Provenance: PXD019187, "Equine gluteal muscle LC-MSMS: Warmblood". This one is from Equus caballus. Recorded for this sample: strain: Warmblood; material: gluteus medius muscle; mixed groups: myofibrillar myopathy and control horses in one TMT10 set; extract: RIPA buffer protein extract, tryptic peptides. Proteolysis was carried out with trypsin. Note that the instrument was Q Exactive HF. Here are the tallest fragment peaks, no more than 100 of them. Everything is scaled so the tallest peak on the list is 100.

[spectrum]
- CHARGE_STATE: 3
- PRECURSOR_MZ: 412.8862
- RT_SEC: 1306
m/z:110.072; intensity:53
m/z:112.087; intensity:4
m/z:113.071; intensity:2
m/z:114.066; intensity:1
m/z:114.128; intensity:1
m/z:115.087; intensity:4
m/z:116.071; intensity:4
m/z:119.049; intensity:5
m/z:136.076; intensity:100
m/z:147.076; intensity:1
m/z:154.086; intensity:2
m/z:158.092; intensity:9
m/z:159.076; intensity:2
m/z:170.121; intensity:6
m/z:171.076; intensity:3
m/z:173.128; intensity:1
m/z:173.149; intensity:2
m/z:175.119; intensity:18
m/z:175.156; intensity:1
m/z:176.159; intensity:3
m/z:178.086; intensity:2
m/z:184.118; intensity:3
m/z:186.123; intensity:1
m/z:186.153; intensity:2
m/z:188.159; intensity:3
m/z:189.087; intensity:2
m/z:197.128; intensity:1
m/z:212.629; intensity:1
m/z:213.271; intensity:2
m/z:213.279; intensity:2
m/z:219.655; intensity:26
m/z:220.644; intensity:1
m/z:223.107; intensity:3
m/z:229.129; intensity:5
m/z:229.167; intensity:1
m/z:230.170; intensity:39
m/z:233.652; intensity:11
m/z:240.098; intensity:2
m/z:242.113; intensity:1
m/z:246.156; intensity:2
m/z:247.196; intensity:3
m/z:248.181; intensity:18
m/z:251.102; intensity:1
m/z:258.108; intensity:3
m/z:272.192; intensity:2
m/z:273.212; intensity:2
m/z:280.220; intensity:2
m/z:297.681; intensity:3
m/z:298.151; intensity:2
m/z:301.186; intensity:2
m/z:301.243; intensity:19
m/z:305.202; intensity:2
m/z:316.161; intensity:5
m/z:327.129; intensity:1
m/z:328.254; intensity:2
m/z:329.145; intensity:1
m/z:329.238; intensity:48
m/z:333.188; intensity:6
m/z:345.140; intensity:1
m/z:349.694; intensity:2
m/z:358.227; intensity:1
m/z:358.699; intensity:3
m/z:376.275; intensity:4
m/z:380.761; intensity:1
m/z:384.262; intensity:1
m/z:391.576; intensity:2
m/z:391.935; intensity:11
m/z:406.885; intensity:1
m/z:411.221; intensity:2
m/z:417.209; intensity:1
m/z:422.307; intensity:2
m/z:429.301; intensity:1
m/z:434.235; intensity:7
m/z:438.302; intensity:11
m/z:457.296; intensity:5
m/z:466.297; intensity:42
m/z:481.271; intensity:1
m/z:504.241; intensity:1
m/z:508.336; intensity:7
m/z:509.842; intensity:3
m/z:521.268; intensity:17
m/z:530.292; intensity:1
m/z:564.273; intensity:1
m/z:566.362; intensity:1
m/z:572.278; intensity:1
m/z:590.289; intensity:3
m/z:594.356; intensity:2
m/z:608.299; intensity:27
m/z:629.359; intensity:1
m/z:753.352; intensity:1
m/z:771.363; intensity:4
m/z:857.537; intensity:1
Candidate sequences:
#1 [+229.1629]-VHYSSTSAR | almost certain, 99%
Modifications: a TMT 6/10/11-plex tag on the N-terminus | Formula: C50[13C]4H86N15[15N]O17 | Matched intensity: 72% | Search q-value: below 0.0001 | Protein match: Proline rich basic protein 1 (PROB1, F6PI64) | Organism: Equus caballus | Measured neutral mass: 1235.637 Da
Marked peaks:
imm Y: 136.076
imm H: 110.072
b1: 329.238
b2: 466.297
tag ion: 230.170
y6: 608.299
a1: 301.243
y1: 175.119
y5: 521.268
b2(2+): 233.652
a2: 438.302
y1-NH3: 158.092
y4: 434.235
y3: 333.188
y2-NH3: 229.129
y3-NH3: 316.161
y7: 771.363
imm R-NH3: 112.087
y6-H2O: 590.289
int YS-CO: 223.107
int ST-H2O: 171.076
b4(2+): 358.699
y2: 246.156
int SA: 159.076
b4-H2O(2+): 349.694
int ST: 189.087
int YS: 251.102
y4-NH3: 417.209
b3: 629.359
p-H2O(3+): 406.885
y7-H2O: 753.352
y5-NH3: 504.241